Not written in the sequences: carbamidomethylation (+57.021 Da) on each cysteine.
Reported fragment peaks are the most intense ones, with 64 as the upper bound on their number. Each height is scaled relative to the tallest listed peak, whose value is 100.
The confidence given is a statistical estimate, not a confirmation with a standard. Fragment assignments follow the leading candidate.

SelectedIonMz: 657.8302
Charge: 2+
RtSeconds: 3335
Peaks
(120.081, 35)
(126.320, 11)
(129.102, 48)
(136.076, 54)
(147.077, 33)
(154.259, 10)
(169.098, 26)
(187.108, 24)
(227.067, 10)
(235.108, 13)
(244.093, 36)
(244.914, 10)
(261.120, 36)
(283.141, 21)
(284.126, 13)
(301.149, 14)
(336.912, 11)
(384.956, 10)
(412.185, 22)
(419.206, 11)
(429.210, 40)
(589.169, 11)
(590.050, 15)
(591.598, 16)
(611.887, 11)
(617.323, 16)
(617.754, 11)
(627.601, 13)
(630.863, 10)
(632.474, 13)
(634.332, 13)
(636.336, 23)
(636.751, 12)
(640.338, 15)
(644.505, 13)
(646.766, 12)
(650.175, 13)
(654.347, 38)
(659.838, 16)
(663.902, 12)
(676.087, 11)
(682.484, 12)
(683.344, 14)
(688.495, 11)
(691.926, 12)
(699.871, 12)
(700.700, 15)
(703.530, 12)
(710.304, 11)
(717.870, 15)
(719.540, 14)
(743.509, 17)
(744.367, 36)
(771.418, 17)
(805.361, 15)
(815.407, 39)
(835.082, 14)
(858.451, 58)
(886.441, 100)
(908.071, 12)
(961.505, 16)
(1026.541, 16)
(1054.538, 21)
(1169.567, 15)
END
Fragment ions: 147.08 = y1 +Q, 261.12 = y2 +N, 429.21 = y4 +PA, 419.21 = b3 +DFR, 744.37 = b6 +PID, 815.41 = b7 +A, 886.44 = b8 +A, 1054.54 = b10 +PA, 244.09 = y2-NH3, 412.19 = y4-NH3, 235.11 = a2, 858.45 = a8, 1026.54 = a10, 283.14 = internal-PAN, 120.08 = immonium F
What it could be:
1. DFRPIDAAPANQ | highly likely, 90%
Error: +7.2 ppm; Cleavages seen: 6 of 11; Protein: phosphatidate phosphatase (LOC113496963, A0A7E5VVL8); Neutral mass: 1313.646 Da

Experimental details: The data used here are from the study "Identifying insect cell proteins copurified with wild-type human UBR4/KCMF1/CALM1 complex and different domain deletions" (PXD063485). Source organism: Trichoplusia ni. Recorded for this sample: strain: High Five cells; material: purified recombinant human UBR4/KCMF1/CALM1 complex with copurified insect proteins; extract: HisTrap affinity and size-exclusion purification. Digest: Asp-N. Fragment spectra were generated by HCD and measured on Orbitrap Exploris 480.